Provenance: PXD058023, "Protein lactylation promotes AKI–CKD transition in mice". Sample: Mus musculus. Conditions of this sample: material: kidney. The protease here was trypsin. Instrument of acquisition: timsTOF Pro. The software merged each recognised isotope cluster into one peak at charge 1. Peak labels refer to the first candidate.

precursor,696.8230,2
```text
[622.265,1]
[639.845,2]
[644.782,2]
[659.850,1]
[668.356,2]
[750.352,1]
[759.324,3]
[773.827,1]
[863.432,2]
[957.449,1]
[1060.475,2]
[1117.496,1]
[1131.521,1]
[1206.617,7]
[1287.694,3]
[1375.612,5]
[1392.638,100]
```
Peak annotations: 622.265 is y4, 759.324 is y5, 957.449 is b7, 1060.475 is y7, 1117.496 is b8, 1131.521 is y8, 1392.638 is p
Potential peptides:
  NFASK[hydroxyisobutyryl]HWC[Carbamidomethyl]EK | possible, 40%